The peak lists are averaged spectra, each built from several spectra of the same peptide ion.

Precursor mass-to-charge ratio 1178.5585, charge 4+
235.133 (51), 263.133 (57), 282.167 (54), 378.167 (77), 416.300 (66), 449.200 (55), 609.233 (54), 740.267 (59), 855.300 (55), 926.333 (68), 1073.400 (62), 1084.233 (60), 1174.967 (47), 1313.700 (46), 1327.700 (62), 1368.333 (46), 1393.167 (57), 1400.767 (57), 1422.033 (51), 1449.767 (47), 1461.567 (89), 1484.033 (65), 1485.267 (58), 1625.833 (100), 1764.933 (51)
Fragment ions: y3 (416.300) | y11 (1313.700) | y12 (1400.767) | y16 (1764.933) | y23++ (1327.700) | y24++ (1393.167) | y25++ (1449.767) | y26++ (1485.267) | y29++ (1625.833) | y29+++ (1084.233) | y36+++ (1368.333) | b2 (263.133) | b3 (378.167) | b4 (449.200) | b5 (609.233) | b6 (740.267) | b7 (855.300) | b8 (926.333) | b9 (1073.400) | b12 (1461.567)
Putative peptide: VYDAC(+57.02)MDAFDC(+57.02)LPLAALMNQQFLC(+57.02)VHGGLSPEINTLDDIRK (90%)
Calculated mass: 4710.2049 Da
Intensity explained: 82%
Cleavages seen: 17 of 40
Residues the ladder does not order: V1-Y2, D10-L12, P13-A15, N19-V25, H26-L29, P31-D38, I39-K41

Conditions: Species: Rattus norvegicus. Peptides were fragmented with CID.